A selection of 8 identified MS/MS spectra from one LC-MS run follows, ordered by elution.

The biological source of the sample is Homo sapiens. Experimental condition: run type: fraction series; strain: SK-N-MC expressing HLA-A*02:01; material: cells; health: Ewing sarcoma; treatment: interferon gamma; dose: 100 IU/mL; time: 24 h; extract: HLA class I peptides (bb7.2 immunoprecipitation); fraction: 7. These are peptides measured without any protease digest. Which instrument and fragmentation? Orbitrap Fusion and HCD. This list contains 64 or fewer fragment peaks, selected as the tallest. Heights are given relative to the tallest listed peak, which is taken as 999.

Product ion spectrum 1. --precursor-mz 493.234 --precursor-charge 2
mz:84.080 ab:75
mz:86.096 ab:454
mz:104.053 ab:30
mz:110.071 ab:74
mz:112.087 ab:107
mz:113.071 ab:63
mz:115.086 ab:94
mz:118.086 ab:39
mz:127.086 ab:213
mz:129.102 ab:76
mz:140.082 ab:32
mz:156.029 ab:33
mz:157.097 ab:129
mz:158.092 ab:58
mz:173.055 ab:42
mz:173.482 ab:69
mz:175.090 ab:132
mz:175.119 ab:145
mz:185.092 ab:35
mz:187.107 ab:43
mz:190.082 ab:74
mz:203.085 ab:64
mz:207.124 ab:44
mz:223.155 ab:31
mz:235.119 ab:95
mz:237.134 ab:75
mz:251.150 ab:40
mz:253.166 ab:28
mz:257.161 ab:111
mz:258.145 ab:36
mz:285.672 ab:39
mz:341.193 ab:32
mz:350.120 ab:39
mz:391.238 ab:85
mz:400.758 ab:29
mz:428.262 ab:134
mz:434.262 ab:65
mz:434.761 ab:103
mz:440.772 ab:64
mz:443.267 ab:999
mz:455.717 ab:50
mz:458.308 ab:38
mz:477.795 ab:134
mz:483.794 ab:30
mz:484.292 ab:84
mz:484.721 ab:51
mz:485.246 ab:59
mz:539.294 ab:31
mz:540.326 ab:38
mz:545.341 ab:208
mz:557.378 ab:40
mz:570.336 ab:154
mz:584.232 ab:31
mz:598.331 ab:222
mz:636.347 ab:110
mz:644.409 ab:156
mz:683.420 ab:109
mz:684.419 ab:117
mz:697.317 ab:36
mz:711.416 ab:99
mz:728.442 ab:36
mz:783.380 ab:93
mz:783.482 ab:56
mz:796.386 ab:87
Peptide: AMM[Oxidation]PHLVNG, confident
Chemical formula: C41H68N12O12S2; Theoretical neutral mass: 984.4521 Da; Organism: Homo sapiens
Fragment assignments:
mz,ion
190.08,y2+
539.29,y5+
636.35,y6+
783.38,y7+
203.09,b2+
350.12,b3+
584.23,b5+
697.32,b6+
796.39,b7+
455.72,b8++
173.06,y2-NH3+
175.09,a2+
484.72,p-NH3++
86.10,immonium L/I
104.05,immonium M
110.07,immonium H

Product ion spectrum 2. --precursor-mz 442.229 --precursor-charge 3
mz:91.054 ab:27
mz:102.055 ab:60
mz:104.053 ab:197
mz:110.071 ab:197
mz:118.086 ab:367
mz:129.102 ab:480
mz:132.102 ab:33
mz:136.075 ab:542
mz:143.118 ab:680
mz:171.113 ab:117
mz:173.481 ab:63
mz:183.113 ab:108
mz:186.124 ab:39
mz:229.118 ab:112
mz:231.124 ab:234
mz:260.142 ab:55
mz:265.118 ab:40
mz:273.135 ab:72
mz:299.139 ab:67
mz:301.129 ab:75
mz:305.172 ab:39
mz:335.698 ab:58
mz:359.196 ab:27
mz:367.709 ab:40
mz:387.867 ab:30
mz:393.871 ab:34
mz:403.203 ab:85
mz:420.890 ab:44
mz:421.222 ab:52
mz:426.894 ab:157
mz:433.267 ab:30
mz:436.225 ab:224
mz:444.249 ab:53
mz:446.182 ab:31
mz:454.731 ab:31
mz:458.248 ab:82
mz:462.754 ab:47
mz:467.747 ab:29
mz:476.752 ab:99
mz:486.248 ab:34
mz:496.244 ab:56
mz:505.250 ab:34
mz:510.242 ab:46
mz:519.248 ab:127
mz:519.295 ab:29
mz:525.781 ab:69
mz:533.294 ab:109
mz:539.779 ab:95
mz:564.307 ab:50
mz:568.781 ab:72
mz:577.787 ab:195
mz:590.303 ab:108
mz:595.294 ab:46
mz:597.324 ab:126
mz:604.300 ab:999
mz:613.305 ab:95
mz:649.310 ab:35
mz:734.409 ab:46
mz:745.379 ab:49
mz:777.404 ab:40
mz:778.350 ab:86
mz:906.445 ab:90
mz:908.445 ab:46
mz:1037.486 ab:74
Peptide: GLMKGKHYYEV, fairly confident
Chemical formula: C61H93N15O16S; Theoretical neutral mass: 1323.6645 Da; Organism: Homo sapiens
Fragment assignments:
mz,ion
118.09,y1+
577.79,y9++
171.11,b2+
458.25,b8++
539.78,b9++
604.30,b10++
229.12,y2-H2O+
568.78,y9-H2O++
734.41,b7-H2O+
367.71,b7-H2O++
595.29,b10-H2O++
143.12,a2+
436.23,p-H2O+++
186.12,int(KG)
260.14,int(MK)
273.14,int(HY-CO)
301.13,int(HY)
486.25,int(GKHY)
102.06,immonium E
104.05,immonium M
110.07,immonium H
136.08,immonium Y

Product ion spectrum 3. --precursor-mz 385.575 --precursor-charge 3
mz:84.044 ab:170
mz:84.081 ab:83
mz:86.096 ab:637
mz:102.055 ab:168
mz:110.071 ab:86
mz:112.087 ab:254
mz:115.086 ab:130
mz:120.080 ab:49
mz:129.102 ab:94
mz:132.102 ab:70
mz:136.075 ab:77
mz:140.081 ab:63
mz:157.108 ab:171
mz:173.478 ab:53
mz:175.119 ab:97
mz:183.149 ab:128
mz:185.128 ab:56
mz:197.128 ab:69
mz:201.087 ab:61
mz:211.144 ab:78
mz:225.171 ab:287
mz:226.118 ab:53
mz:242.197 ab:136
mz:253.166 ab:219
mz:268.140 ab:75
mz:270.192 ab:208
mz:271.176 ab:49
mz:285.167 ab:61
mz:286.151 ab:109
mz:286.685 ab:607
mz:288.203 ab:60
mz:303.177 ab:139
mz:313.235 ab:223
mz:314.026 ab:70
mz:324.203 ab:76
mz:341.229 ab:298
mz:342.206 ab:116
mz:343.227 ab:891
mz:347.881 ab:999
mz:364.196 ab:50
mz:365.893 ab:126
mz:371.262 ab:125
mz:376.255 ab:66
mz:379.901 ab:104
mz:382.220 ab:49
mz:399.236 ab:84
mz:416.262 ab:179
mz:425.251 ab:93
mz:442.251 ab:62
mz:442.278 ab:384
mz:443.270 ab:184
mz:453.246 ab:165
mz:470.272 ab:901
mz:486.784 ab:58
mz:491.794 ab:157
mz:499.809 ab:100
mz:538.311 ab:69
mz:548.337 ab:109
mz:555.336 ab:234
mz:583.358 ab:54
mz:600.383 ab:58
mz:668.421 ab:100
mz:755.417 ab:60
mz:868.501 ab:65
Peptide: RLAELRQRL, confident
Chemical formula: C49H91N19O13; Theoretical neutral mass: 1153.7044 Da; Organism: Homo sapiens
Fragment assignments:
mz,ion
132.10,y1+
288.20,y2+
416.26,y3+
286.69,y4++
343.23,y5++
443.27,y7++
499.81,y8++
270.19,b2+
341.23,b3+
470.27,b4+
583.36,b5+
271.18,y2-NH3+
399.24,y3-NH3+
555.34,y4-NH3+
668.42,y5-NH3+
868.50,y7-NH3+
253.17,b2-NH3+
324.20,b3-NH3+
453.25,b4-NH3+
242.20,a2+
313.24,a3+
442.28,a4+
379.90,p-NH3+++
185.13,int(LA)
201.09,int(AE)
285.17,int(RQ)
84.04,immonium E-H2O
86.10,immonium L/I
102.06,immonium E
112.09,immonium R-NH3

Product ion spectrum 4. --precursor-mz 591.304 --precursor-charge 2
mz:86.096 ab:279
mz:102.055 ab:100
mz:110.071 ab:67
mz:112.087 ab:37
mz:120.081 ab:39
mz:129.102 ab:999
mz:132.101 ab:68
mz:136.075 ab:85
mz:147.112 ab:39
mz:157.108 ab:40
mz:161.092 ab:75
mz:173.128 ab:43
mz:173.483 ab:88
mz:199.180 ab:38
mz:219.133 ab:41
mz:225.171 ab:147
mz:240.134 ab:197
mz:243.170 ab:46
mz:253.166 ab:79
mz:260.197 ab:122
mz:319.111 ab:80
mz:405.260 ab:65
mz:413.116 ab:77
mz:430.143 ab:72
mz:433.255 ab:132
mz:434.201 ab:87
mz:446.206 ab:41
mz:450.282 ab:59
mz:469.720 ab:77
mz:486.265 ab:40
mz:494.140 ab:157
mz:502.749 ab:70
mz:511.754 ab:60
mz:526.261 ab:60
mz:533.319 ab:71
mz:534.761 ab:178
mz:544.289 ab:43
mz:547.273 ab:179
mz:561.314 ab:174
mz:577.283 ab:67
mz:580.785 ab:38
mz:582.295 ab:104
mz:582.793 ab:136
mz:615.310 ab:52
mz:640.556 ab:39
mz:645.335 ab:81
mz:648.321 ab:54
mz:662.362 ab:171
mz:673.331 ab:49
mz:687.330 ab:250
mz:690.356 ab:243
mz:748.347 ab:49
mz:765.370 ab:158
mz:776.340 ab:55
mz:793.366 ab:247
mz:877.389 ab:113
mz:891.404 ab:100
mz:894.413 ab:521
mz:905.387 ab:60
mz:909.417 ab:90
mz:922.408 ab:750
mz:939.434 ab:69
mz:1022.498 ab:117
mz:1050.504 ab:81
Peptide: RLYQECEKL, confident
Chemical formula: C51H84N14O16S; Theoretical neutral mass: 1180.5910 Da
Fragment assignments:
mz,ion
132.10,y1+
260.20,y2+
433.26,b3+
561.31,b4+
690.36,b5+
793.37,b6+
922.41,b7+
1050.50,b8+
243.17,y2-NH3+
253.17,b2-NH3+
544.29,b4-NH3+
673.33,b5-NH3+
776.34,b6-NH3+
905.39,b7-NH3+
405.26,a3+
533.32,a4+
662.36,a5+
765.37,a6+
894.41,a7+
582.30,p-H2O++
582.79,p-NH3++
86.10,immonium L/I
102.06,immonium E
112.09,immonium R-NH3
136.08,immonium Y

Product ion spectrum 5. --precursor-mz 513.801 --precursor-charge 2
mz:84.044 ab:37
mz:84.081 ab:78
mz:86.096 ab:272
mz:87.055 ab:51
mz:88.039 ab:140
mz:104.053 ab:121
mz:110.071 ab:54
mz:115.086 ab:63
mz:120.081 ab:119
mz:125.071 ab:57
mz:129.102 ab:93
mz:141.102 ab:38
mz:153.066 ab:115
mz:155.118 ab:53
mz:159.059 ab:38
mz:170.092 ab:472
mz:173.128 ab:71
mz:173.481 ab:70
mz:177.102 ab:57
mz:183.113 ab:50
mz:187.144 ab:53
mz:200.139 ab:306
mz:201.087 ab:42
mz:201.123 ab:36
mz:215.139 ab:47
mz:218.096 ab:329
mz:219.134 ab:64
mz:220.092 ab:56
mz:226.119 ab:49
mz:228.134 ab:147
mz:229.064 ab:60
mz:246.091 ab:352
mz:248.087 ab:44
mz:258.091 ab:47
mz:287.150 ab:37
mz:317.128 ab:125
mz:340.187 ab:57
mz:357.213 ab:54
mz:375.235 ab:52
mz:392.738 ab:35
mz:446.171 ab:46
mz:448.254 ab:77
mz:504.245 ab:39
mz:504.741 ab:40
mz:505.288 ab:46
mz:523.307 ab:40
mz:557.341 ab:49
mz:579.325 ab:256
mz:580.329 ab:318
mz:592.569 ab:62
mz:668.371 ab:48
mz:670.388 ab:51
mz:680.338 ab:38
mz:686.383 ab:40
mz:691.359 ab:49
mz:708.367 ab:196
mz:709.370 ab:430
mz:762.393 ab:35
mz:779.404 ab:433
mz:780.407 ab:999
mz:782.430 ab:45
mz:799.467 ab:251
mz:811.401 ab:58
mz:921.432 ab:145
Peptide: NILKSNPQL, fairly confident
Chemical formula: C45H79N13O14; Theoretical neutral mass: 1025.5869 Da; Organism: Homo sapiens
Fragment assignments:
mz,ion
357.21,y3+
686.38,y6+
799.47,y7+
228.13,b2+
670.39,b6+
448.25,b8++
340.19,y3-NH3+
668.37,y6-H2O+
87.06,a1+
200.14,a2+
505.29,p-NH3++
84.04,immonium Q-NH3
84.08,immonium K-NH3
86.10,immonium L/I
Likely also present: NMAEGFRTV [z=2] - y2+ 219.13, b2+ 246.09, b3+ 317.13, y3+ 375.24, b4+ 446.17, y5+ 579.33, y6+ 708.37, y7+ 779.40

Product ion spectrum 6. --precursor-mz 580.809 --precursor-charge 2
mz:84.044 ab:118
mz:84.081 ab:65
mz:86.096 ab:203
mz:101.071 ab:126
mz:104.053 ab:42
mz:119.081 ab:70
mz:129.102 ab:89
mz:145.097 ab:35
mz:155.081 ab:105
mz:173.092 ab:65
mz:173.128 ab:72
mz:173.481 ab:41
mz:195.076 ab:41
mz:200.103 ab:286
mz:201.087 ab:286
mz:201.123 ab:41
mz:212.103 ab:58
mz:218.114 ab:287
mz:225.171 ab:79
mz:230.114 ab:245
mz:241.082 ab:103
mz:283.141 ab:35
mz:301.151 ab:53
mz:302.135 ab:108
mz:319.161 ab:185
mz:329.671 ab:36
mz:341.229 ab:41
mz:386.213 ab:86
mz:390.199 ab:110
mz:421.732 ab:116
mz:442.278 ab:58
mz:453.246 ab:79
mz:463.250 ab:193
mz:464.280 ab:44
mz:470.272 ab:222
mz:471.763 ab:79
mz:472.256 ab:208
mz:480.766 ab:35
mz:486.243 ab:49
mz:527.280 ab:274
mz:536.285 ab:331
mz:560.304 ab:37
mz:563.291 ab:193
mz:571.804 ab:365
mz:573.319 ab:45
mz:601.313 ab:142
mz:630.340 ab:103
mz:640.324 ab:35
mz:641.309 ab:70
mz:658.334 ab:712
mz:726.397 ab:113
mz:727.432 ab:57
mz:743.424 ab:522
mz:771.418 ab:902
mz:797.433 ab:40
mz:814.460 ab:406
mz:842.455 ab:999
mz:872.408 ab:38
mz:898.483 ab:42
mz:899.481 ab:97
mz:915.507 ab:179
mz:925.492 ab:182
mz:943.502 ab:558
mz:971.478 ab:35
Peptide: RLAEMGLATQA, confident
Chemical formula: C48H85N15O16S; Theoretical neutral mass: 1159.6019 Da; Organism: Homo sapiens
Fragment assignments:
mz,ion
218.11,y2+
319.16,y3+
390.20,y4+
560.30,y6+
341.23,b3+
470.27,b4+
601.31,b5+
658.33,b6+
329.67,b6++
771.42,b7+
386.21,b7++
842.46,b8+
421.73,b8++
943.50,b9+
472.26,b9++
536.29,b10++
200.10,y2-H2O+
201.09,y2-NH3+
301.15,y3-H2O+
302.14,y3-NH3+
453.25,b4-NH3+
640.32,b6-H2O+
641.31,b6-NH3+
925.49,b9-H2O+
463.25,b9-H2O++
527.28,b10-H2O++
442.28,a4+
573.32,a5+
630.34,a6+
743.42,a7+
814.46,a8+
915.51,a9+
571.80,p-H2O++
145.10,int(AT-CO)
155.08,int(AT-H2O)
173.09,int(AT)
212.10,int(TQ-H2O)
230.11,int(TQ)
84.04,immonium E-H2O
86.10,immonium L/I
101.07,immonium Q
104.05,immonium M

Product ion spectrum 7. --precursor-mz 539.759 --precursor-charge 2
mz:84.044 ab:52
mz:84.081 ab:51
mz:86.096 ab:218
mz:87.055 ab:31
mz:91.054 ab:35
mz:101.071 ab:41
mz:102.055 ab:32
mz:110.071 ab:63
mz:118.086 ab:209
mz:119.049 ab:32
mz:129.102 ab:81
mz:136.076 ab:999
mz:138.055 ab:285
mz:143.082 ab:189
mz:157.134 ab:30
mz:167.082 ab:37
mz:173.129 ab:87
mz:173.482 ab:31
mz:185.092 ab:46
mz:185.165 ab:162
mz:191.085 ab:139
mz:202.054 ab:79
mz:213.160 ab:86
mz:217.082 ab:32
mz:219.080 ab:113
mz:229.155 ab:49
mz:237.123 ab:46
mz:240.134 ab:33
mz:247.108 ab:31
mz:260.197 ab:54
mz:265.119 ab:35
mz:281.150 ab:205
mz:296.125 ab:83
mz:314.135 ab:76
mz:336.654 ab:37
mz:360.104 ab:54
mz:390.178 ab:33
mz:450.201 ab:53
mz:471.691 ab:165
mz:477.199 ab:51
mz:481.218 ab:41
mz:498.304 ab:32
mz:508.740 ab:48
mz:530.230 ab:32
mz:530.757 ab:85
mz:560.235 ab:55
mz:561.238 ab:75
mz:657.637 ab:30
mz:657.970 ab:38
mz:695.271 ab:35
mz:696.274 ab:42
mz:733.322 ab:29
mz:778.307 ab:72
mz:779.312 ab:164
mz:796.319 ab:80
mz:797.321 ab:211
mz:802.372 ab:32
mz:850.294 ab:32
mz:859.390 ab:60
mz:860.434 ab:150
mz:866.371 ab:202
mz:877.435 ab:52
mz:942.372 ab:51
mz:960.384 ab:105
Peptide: SMDDEIQKL, fairly confident
Chemical formula: C44H75N11O18S; Theoretical neutral mass: 1077.5012 Da; Organism: Homo sapiens
Fragment assignments:
mz,ion
260.20,y2+
860.43,y7+
219.08,b2+
191.09,a2+
530.76,p-H2O++
84.04,immonium E-H2O
84.08,immonium K-NH3
86.10,immonium L/I
101.07,immonium Q
102.06,immonium E

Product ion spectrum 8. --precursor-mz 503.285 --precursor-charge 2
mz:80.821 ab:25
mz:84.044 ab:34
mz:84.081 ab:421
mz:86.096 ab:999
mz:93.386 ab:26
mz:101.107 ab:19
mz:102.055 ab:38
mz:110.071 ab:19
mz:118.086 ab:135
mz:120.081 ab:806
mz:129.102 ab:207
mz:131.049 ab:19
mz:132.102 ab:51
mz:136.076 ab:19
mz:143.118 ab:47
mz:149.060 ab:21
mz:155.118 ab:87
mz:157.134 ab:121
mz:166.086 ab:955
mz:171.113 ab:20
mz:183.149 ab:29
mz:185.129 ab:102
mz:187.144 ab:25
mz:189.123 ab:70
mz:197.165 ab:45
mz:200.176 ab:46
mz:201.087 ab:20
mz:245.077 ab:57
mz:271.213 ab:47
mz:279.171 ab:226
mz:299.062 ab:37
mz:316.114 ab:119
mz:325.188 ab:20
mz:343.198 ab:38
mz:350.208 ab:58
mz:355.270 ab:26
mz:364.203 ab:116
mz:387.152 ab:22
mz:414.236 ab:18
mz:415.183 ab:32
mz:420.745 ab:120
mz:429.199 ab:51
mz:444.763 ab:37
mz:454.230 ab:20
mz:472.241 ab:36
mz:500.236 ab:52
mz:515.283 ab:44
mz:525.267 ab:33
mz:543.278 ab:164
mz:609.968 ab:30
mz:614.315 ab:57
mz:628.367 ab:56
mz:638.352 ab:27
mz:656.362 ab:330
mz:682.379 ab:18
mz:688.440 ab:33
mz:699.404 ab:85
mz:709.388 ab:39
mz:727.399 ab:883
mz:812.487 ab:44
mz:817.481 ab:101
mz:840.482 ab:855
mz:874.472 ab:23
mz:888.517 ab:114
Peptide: KVDEAIALF, confident
Chemical formula: C47H76N10O14; Theoretical neutral mass: 1004.5542 Da; Organism: Homo sapiens
Fragment assignments:
mz,ion
166.09,y1+
279.17,y2+
350.21,y3+
343.20,b3+
472.24,b4+
543.28,b5+
656.36,b6+
727.40,b7+
364.20,b7++
840.48,b8+
420.75,b8++
325.19,b3-H2O+
454.23,b4-H2O+
525.27,b5-H2O+
638.35,b6-H2O+
709.39,b7-H2O+
101.11,a1+
200.18,a2+
515.28,a5+
628.37,a6+
699.40,a7+
812.49,a8+
157.13,int(AI-CO)
185.13,int(AI)
201.09,int(EA)
245.08,int(DE)
316.11,int(DEA)
415.18,int(VDEA)
429.20,int(DEAI)
84.04,immonium E-H2O
84.08,immonium K-NH3
86.10,immonium L/I
102.06,immonium E
120.08,immonium F
Likely also present: KLIFSVEAV [z=2] - y1+ 118.09, y2+ 189.12, b3+ 355.27, b6+ 688.44, b7+ 817.48, b8+ 888.52